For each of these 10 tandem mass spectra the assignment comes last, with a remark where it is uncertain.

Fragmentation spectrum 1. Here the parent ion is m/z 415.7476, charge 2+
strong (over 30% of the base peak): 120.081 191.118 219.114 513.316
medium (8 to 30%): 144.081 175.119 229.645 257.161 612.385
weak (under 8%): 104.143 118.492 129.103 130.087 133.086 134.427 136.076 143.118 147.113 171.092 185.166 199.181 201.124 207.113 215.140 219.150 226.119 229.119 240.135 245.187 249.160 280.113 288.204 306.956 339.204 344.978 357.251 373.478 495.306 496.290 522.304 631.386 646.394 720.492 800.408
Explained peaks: Imm-F at 120.081; y1 at 175.119; a2 at 191.118; b2 at 219.114; int(PQ) at 226.119; y4^2 at 257.161; y2 at 288.204; int(PQL) at 339.204; y4-H2O at 495.306; y4-NH3 at 496.290; y4 at 513.316; y5 at 612.385
Hits:
#1 AFVPQLR: 0.45
Neutral mass: 829.481 Da

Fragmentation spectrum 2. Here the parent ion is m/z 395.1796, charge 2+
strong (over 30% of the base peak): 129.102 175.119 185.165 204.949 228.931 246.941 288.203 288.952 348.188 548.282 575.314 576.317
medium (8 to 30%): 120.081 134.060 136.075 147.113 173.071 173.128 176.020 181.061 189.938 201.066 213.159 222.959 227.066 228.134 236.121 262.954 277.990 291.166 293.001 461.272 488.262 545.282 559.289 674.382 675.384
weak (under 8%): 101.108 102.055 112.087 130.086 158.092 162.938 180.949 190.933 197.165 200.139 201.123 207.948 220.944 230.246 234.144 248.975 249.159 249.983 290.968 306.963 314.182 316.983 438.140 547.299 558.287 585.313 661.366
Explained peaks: no assignments
Hits: unknown
Neutral mass: 788.345 Da

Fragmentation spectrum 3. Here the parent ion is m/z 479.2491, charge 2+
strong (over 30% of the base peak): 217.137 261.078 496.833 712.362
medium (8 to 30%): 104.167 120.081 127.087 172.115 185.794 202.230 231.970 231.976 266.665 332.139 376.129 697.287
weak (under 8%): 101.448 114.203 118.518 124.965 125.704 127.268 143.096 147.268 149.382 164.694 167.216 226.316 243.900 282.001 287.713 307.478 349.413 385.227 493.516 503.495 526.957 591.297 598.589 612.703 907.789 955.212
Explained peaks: no assignments
Hits: no confident match
Neutral mass: 956.484 Da

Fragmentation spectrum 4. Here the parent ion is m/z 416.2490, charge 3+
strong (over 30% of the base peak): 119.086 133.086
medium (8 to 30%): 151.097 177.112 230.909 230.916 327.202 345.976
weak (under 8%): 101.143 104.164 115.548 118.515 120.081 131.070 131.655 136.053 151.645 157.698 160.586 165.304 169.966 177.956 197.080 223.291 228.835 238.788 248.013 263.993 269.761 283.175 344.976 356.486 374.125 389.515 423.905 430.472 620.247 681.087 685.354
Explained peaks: no assignments
Hits: unknown
Neutral mass: 1245.725 Da

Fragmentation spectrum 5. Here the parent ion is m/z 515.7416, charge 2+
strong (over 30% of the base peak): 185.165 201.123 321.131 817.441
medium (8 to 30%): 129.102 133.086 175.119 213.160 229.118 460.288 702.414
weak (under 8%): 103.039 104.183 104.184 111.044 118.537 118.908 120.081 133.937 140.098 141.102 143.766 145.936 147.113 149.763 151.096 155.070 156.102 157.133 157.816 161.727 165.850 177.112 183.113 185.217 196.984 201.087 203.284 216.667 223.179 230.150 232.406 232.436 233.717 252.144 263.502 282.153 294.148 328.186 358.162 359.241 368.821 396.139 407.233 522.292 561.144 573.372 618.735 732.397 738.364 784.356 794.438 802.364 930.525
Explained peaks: no assignments
Hits: not identified
Neutral mass: 1029.469 Da

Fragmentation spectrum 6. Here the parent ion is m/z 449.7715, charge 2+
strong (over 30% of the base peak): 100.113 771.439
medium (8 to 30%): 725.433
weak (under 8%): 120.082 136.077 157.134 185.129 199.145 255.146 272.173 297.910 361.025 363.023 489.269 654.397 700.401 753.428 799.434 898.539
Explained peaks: no assignments
Hits: no reliable match
Neutral mass: 897.528 Da

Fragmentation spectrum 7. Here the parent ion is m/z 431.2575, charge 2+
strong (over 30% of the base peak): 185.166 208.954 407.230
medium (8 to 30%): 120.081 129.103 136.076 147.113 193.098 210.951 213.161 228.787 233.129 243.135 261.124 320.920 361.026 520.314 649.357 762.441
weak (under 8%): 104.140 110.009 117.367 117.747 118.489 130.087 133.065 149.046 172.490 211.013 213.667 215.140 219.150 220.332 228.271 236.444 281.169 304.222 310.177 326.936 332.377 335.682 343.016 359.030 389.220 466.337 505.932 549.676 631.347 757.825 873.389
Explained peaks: y1-H2O at 129.103; y1-NH3 at 130.087; Imm-Y at 136.076; y1 at 147.113; a2 at 185.166; b2 at 213.161; int(EI-CO) at 215.140; int(PY-CO) at 233.129; int(EI) at 243.135; int(PY) at 261.124; y2 at 310.177; y3-H2O at 389.220; y3 at 407.230; y4 at 520.314; y5-H2O at 631.347; y5 at 649.357
Hits:
#1 IVEIPYK: 0.90
Modified residues: none; Precursor mass error: -0.4 ppm; Intensity explained: 58%; Neutral mass: 860.500 Da; Order taken from the database: I1-V2

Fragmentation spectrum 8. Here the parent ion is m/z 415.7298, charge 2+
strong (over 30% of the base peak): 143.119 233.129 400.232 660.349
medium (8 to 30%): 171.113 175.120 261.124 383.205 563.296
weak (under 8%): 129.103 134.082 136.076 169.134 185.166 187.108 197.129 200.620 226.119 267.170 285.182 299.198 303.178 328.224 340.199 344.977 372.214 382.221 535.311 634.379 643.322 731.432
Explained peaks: Imm-Y at 136.076; a2 at 143.119; int(VP-CO) at 169.134; b2 at 171.113; y1 at 175.120; int(VP) at 197.129; int(PQ) at 226.119; int(PY-CO) at 233.129; int(PY) at 261.124; y2 at 303.178; y3-H2O at 382.221; y3-NH3 at 383.205; y3 at 400.232; y4 at 563.296; y5-NH3 at 643.322; y5 at 660.349
Hits:
#1 AVPYPQR: 0.90
Modified residues: none; Precursor mass error: +0.5 ppm; Intensity explained: 92%; Neutral mass: 829.445 Da; Order taken from the database: A1-V2

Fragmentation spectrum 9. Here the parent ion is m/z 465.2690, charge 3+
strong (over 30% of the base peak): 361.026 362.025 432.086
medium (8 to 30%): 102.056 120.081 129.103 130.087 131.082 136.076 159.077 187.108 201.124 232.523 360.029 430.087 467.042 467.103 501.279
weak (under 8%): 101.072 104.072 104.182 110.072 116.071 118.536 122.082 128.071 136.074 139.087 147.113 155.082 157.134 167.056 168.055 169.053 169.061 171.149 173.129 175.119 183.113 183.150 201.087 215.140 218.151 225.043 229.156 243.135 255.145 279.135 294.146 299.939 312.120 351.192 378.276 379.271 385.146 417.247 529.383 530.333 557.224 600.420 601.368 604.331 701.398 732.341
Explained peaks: no assignments
Hits: not identified
Neutral mass: 1392.785 Da

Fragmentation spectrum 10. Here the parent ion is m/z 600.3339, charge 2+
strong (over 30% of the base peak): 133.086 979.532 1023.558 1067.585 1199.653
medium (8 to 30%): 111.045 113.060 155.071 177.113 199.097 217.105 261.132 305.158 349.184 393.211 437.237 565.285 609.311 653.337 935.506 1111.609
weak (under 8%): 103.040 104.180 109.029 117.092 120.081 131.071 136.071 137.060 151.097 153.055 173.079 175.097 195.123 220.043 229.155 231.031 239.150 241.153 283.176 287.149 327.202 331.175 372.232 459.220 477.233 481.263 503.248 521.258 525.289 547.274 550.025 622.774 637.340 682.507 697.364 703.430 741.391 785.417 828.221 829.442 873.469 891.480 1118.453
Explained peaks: Imm-F at 120.081; y4 at 437.237; b8 at 935.506; p at 1199.653
Hits:
#1 RYKMALTAVF: 0.30
Neutral mass: 1198.653 Da

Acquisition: The sample analysed here came from Mus musculus. The protein sample was treated with trypsin for digestion. What were the spectra measured on? Q Exactive HF. Fragment m/z values are singly charged equivalents where a charge could be assigned, and as recorded otherwise.